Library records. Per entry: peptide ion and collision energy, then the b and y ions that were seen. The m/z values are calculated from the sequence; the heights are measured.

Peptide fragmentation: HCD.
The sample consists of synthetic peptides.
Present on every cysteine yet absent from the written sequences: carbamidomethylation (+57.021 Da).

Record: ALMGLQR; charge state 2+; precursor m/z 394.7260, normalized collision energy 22
175.119 / 2 = y1
185.128 / 27 = b2
302.665 / 18 = y5 2+
303.178 / 6 = y2
316.169 / 1 = b3
359.207 / 4 = y6 2+
416.262 / 6 = y3
473.283 / 51 = y4
486.274 / 1 = b5
604.324 / 100 = y5
614.333 / 1 = b6
717.408 / 2 = y6

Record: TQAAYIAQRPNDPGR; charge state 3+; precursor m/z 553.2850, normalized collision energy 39
175.119 / 28 = y1
230.114 / 21 = b2
301.151 / 9 = b3
329.193 / 100 = y3
372.188 / 1 = b4
505.760 / 3 = y9 2+
562.302 / 5 = y10 2+
643.834 / 5 = y11 2+
655.316 / 3 = y6
679.352 / 6 = y12 2+
714.871 / 11 = y13 2+

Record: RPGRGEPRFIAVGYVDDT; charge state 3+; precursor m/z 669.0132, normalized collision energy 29
120.066 / 40 = y1
235.092 / 35 = y2
254.161 / 16 = b2
327.178 / 65 = b6 2+
350.119 / 7 = y3
453.754 / 6 = b8 2+
583.831 / 5 = b10 2+
619.349 / 13 = b11 2+
653.348 / 10 = b6
668.883 / 100 = b12 2+
697.394 / 49 = b13 2+
768.341 / 7 = y7
778.926 / 93 = b14 2+
828.460 / 44 = b15 2+
876.439 / 16 = y16 2+
885.974 / 59 = b16 2+
924.966 / 12 = y17 2+
943.487 / 23 = b17 2+
1352.684 / 10 = y12

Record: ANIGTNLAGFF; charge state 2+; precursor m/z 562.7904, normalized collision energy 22
166.086 / 100 = y1
186.087 / 14 = b2
299.171 / 8 = b3
313.155 / 19 = y2
370.176 / 8 = y3
441.213 / 12 = y4
457.241 / 10 = b5
668.340 / 9 = y6
684.367 / 8 = b7
755.405 / 5 = b8
812.426 / 17 = b9
826.409 / 5 = y8
959.495 / 21 = b10